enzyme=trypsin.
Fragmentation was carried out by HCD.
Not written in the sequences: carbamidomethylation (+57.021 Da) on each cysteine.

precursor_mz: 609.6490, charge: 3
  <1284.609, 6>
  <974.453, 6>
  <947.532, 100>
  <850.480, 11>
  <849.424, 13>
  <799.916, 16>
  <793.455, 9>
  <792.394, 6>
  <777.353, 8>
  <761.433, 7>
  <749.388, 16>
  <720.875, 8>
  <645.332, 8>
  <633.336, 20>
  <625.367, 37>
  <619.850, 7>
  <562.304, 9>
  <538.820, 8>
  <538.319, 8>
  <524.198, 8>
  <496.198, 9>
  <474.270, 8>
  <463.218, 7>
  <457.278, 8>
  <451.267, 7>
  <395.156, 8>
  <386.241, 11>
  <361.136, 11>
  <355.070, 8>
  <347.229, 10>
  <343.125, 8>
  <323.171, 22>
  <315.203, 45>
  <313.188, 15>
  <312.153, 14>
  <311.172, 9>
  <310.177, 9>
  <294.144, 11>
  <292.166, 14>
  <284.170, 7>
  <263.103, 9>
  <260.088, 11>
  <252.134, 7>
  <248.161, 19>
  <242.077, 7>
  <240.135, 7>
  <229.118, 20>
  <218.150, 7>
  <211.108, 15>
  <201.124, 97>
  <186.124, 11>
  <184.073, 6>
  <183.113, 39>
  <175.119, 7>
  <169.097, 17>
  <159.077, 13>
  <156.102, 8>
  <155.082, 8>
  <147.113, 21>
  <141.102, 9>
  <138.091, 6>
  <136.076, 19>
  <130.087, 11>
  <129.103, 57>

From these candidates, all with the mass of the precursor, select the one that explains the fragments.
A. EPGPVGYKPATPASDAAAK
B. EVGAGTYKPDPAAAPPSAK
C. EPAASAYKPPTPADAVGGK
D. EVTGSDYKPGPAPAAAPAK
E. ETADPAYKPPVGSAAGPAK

D; EVTGSDYKPGPAPAAAPAK. The b and y ion matches total 3 for A, 4 for B, 1 for C, 17 for D and 3 for E.

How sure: confident, 99%
Annotation:
147.113,y1
218.150,y2
315.203,y3
386.241,y4
457.278,y5
625.367,y7
313.188,y7++
793.455,y9
850.480,y10
947.532,y11
474.270,y11++
538.319,y12++
619.850,y13++
720.875,y15++
749.388,y16++
799.916,y17++
229.118,b2
129.103,y1-H2O
130.087,y1-NH3
211.108,b2-H2O
312.153,b3-H2O
201.124,a2
141.102,internal PA-CO
155.082,internal PG
159.077,internal TG
169.097,internal PA
240.135,internal APA
242.077,internal GSD-H2O
252.134,internal PGP
260.088,internal GSD
292.166,internal YK
311.172,internal APAA
323.171,internal PGPA
361.136,internal TGSD
136.076,Y immonium
538.820,y12++ isotope